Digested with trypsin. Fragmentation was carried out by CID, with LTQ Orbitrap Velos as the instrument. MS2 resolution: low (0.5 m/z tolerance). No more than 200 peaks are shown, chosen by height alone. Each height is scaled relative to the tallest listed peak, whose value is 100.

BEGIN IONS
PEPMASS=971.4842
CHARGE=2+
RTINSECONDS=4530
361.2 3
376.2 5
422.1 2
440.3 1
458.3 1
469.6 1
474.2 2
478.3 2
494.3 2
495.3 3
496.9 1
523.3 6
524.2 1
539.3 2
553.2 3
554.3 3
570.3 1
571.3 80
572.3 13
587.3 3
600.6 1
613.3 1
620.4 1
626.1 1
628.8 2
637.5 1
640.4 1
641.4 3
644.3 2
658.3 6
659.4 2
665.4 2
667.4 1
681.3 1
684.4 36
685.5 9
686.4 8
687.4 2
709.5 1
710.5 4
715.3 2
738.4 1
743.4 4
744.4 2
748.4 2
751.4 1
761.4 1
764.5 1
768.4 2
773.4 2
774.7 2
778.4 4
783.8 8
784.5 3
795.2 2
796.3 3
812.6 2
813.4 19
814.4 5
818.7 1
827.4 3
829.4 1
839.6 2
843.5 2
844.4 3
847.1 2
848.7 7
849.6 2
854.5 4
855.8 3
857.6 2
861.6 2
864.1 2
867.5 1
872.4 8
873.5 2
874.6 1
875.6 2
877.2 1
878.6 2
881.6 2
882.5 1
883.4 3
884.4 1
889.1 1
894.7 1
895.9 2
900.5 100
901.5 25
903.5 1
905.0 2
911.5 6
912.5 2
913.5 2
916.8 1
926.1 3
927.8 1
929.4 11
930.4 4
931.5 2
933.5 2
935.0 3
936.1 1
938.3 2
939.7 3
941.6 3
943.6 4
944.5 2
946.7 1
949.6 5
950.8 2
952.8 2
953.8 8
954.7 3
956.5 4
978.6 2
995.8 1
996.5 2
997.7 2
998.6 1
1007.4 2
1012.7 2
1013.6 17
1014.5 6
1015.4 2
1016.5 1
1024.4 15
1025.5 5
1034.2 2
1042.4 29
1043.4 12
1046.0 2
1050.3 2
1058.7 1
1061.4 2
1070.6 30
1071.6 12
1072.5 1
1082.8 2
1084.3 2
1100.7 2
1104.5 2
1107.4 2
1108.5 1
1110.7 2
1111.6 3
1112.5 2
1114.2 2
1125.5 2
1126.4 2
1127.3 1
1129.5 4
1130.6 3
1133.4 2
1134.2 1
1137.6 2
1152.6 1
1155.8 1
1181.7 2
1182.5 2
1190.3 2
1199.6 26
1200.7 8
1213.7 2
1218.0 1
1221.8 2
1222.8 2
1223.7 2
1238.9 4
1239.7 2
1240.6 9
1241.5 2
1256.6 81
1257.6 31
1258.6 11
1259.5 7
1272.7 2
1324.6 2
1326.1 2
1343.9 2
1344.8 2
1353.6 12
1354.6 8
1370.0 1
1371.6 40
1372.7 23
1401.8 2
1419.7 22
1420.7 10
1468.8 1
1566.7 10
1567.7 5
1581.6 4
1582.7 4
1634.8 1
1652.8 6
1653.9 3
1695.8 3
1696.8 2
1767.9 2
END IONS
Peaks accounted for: no assignments
Interpretation: unassigned